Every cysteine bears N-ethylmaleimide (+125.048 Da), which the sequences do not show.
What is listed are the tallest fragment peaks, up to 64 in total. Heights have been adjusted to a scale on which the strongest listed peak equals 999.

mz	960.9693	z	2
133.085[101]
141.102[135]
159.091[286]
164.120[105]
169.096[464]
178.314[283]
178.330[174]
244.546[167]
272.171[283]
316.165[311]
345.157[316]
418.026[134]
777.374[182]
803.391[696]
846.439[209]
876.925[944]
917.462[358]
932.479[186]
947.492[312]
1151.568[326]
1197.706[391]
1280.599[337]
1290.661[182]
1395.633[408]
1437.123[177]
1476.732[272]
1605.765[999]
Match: PAFPLDESFASTDSALPR
Probability correct: 0.90
Not ruled out: none found
Mods: none
Elemental formula: C86H129N21O29
Precursor error: -1.3 ppm
Share of listed intensity explained: 63%
Bonds covered: 8 of 17
Order not shown by the fragments: P1-A2, P4-L5, S8-F9, S11-L16, P17-R18
Identified fragments: 1605.765 -> y15, 876.925 -> y16^2, 803.391 -> y15^2, 169.096 -> b2, 1395.633 -> y13, 917.462 -> y9, 1280.599 -> y12, 1151.568 -> y11, 316.165 -> b3, 272.171 -> y2, 846.439 -> y8, 141.102 -> a2

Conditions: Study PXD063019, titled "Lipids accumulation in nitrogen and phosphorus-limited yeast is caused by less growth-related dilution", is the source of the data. The study covers Yarrowia lipolytica and Rhodotorula toruloides. The sample: strain: IFO0880; material: cells; method: label-free data-dependent acquisition, Orbitrap Fusion Lumos. Proteolysis: trypsin. Spectra were acquired by HCD fragmentation.